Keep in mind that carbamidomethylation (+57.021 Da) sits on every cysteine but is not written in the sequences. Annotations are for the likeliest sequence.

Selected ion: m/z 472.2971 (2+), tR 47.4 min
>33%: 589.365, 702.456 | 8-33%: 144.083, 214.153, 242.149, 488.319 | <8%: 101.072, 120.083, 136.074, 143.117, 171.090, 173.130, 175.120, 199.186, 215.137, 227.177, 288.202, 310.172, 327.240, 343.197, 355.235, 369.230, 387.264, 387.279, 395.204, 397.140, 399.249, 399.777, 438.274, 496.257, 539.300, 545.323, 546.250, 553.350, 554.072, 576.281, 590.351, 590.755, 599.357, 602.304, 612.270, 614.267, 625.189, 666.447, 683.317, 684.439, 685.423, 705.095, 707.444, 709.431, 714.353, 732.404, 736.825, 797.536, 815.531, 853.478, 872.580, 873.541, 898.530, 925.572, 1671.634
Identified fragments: y1 +R (175.120); y2 +L (288.202); y3 +V (387.279); y4 +T (488.319); y5 +T (589.365); y6 +L (702.456); y7 +I (815.531); b3 +AGI (242.149); b4 +L (355.235); y6-H2O (684.439); y6-NH3 (685.423); y7-H2O (797.536); b5-H2O (438.274); a2 (101.072); a3 (214.153); a4 (327.240); internal-LT (215.137); internal-IL (227.177)
Rank 1: AGILTTVLR
Confidence in the match: 99%
Mods: none | Molecular formula: C42H78N12O12 | Precursor error: -7.0 ppm | Cleavages seen: 7 of 8 | Measured neutral mass: 942.580 Da | Termini: one end was not made by the enzyme | Residues whose order the peaks leave open: A1-G2

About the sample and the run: Organisms in this study: Pan troglodytes and Pongo pygmaeus. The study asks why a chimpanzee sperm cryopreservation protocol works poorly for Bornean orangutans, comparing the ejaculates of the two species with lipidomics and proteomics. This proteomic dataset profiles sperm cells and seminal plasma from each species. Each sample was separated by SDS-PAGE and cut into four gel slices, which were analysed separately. Experimental condition: material: seminal plasma. Cleavage enzyme: trypsin. The data come from Orbitrap Fusion.